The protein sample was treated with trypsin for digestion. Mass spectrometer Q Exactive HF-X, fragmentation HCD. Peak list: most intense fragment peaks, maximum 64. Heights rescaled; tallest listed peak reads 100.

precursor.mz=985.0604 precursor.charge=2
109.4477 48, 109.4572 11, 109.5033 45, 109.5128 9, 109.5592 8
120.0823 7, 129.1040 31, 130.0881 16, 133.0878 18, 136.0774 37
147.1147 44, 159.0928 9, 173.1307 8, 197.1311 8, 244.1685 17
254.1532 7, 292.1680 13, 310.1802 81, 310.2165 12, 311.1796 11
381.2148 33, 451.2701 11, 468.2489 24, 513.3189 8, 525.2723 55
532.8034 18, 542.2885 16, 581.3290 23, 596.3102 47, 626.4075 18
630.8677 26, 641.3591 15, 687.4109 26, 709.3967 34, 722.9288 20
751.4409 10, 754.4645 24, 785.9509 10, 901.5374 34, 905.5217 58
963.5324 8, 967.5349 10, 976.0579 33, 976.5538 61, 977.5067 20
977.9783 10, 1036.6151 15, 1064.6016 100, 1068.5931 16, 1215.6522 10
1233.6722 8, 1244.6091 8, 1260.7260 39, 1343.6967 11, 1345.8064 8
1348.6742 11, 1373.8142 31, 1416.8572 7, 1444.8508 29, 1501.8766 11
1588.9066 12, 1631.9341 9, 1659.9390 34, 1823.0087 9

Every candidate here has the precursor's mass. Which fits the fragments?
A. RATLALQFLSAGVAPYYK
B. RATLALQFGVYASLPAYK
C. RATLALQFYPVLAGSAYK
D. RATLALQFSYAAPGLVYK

C, which is RATLALQFYPVLAGSAYK.

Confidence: 99%
Fragment ions:
m/z 147.1147: y(1)
m/z 310.1802: y(2)
m/z 381.2148: y(3)
m/z 468.2489: y(4)
m/z 525.2723: y(5)
m/z 596.3102: y(6)
m/z 709.3967: y(7)
m/z 905.5217: y(9)
m/z 1068.5931: y(10)
m/z 1215.6522: y(11)
m/z 513.3189: b(5)
m/z 626.4075: b(6)
m/z 754.4645: b(7)
m/z 901.5374: b(8)
m/z 1064.6016: b(9)
m/z 532.8034: b(9)^2
m/z 581.3290: b(10)^2
m/z 1260.7260: b(11)
m/z 630.8677: b(11)^2
m/z 1373.8142: b(12)
m/z 687.4109: b(12)^2
m/z 1444.8508: b(13)
m/z 722.9288: b(13)^2
m/z 1501.8766: b(14)
m/z 751.4409: b(14)^2
m/z 1588.9066: b(15)
m/z 1659.9390: b(16)
m/z 1823.0087: b(17)
m/z 129.1040: y(1)-H2O
m/z 130.0881: y(1)-NH3
m/z 292.1680: y(2)-H2O
m/z 785.9509: b(15)-H2O^2
m/z 1416.8572: a(13)
m/z 976.0579: p-H2O^2
m/z 976.5538: p-NH3^2
m/z 197.1311: internal PV
m/z 310.2165: internal PVL
m/z 120.0823: immonium F
m/z 136.0774: immonium Y